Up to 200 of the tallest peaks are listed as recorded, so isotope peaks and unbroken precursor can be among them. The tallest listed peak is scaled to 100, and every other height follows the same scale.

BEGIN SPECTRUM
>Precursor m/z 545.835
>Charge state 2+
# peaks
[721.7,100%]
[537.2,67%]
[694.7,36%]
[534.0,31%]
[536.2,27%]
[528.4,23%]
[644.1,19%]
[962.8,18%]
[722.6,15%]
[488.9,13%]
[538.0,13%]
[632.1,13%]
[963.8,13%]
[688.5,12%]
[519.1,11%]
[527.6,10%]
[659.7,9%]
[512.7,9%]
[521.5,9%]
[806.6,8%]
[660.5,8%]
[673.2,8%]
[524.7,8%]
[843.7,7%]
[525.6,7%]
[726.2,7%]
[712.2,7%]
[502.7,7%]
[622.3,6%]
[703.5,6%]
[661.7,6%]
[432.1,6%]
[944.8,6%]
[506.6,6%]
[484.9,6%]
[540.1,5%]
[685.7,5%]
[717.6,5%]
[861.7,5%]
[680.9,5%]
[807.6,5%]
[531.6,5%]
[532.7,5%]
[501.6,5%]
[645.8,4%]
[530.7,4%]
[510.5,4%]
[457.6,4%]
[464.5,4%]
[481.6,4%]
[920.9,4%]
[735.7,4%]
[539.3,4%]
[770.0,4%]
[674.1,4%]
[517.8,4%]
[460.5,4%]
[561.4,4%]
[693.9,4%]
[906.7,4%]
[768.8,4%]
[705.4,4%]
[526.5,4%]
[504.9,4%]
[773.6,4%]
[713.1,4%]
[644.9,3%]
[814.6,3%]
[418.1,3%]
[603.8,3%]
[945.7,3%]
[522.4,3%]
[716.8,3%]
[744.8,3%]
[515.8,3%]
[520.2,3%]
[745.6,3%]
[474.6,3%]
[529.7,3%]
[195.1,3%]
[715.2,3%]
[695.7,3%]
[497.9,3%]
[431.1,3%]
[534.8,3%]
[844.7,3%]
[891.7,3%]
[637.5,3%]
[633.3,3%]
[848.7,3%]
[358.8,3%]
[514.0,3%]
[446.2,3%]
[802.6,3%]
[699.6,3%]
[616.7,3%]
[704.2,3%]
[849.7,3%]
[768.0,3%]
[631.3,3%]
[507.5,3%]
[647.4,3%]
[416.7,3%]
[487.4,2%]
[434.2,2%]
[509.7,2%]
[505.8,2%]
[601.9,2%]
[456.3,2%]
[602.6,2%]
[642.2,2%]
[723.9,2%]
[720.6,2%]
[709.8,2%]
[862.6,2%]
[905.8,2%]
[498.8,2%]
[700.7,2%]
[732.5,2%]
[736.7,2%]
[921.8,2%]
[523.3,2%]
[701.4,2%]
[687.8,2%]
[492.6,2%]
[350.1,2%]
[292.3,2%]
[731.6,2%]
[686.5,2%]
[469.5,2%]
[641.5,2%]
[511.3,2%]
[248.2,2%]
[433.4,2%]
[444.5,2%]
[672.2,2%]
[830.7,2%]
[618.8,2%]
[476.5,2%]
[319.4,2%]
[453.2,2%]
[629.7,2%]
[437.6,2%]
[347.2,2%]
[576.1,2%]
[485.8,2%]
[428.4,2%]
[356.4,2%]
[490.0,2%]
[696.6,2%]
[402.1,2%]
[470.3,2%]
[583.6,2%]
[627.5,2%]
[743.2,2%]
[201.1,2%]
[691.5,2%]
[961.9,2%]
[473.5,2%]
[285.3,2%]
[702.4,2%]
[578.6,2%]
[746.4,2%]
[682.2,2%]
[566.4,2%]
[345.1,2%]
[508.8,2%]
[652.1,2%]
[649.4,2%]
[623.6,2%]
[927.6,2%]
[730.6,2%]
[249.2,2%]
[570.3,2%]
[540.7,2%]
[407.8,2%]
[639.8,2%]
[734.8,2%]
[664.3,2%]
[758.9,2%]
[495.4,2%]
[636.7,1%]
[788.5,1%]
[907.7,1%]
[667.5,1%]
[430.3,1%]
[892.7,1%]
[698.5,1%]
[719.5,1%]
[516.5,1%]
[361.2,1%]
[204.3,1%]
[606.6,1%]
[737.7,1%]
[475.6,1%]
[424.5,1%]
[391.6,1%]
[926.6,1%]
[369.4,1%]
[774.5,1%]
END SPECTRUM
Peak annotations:
m/z 806.6: y7
m/z 962.8: y9 +GV
m/z 469.5: b5
m/z 843.7: b8 +NFL
m/z 537.2: p-H2O++
m/z 807.6: y7 M+1
m/z 844.7: b8 M+1
m/z 963.8: y9 M+1
Best match: KGVAINFLTK
Assignment confidence: 90%
Next best: n/a
Theoretical neutral mass: 1089.6546 Da
Backbone bonds with an ion: 4 of 9
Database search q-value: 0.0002
Precursor neutral mass: 1089.655 Da
Residues whose order the peaks leave open: G2-V3, A4-I5, N6-L8, T9-K10

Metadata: The specimen is from Selaginella moellendorffii. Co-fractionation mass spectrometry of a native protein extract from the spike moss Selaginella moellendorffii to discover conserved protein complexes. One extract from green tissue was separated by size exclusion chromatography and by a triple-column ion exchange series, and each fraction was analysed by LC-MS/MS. Experimental condition: run type: fraction series; material: green tissue; extract: native protein extract, size exclusion chromatography; fraction: SEC fraction 12. Protein cleavage by trypsin. Data were collected on Orbitrap Fusion Lumos. Expect fragment mass errors of up to 0.5 m/z.